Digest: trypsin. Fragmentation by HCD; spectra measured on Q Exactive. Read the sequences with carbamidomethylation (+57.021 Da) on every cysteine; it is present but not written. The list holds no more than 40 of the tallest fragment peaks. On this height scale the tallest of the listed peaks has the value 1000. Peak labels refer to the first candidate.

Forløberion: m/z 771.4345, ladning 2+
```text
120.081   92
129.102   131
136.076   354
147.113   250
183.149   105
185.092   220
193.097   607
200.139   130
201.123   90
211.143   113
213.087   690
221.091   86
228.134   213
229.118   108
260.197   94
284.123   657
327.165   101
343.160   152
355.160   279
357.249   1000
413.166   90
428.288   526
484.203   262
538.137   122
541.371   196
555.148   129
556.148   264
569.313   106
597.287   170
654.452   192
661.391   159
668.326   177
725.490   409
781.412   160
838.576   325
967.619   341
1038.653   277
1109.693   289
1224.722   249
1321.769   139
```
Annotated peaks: 129.102 (y1-H2O); 136.076 (imm Y); 147.113 (y1); 183.149 (int(PL-CO)); 185.092 (int(PD-CO)); 193.097 (a2); 211.143 (int(PL)); 213.087 (int(PD)); 221.091 (b2); 260.197 (y2); 284.123 (int(PDA)); 355.160 (int(PDAA)); 357.249 (y3); 428.288 (y4); 484.203 (int(PDAAE)); 541.371 (y5); 597.287 (int(PDAAEL)); 654.452 (y6); 661.391 (y13^2); 725.490 (y7); 838.576 (y8); 967.619 (y9); 1038.653 (y10); 1109.693 (y11); 1224.722 (y12); 1321.769 (y13)
Best candidate: GYPDAAELALLAPLK (0.99)
PTMs: none
Chemical formula: C72H116N16O21
Monoisotopic mass: 1540.8501 Da
Mass error: +2.8 ppm
Share of listed intensity explained: 81%
Bonds covered: 13 of 14
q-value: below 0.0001
Order not shown by the fragments: G1-Y2